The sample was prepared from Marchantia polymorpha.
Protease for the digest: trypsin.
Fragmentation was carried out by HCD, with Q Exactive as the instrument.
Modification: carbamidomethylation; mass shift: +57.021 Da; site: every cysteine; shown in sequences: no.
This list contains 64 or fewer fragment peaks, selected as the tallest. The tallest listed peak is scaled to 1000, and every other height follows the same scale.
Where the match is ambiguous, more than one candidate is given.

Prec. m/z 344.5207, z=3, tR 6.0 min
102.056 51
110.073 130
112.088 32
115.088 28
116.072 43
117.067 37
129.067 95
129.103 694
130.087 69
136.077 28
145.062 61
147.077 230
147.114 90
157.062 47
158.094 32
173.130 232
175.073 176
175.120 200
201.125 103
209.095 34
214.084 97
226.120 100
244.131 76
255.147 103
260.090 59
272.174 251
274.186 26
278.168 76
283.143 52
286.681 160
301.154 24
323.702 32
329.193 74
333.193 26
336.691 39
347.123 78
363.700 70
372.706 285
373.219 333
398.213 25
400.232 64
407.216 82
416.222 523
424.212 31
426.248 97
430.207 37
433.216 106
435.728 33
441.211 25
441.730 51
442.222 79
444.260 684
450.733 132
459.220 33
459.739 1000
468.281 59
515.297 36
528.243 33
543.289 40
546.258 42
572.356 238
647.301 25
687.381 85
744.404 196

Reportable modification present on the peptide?
No, none.

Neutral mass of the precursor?
Using (m/z − 1.00728) × 3, the mass is 1030.540 Da.

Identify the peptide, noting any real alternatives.
ISSGDKATPR [0.99]

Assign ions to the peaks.
459.739  y9^2
444.260  y4
416.222  y8^2
373.219  y3
372.706  y7^2
272.174  y2
572.356  y5
173.130  a2
147.077  int SS-28
175.120  y1
744.404  y7
175.073  int SS
286.681  y5^2
450.733  y9-18^2
201.125  b2
255.147  y2-17
426.248  y4-18
687.381  y6
407.216  y8-18^2
347.123  int SSGD
244.131  int DK
278.168  y5-17^2
363.700  y7-18^2
145.062  int SG
260.090  int SGD
157.062  int SS-18
117.067  int SG-28
112.088  imm(R-17)
158.094  y1-17
301.154  int GDK

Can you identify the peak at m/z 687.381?
What appears at m/z 687.381 is y6, namely the last 6 residues (DKATPR), charge 1+.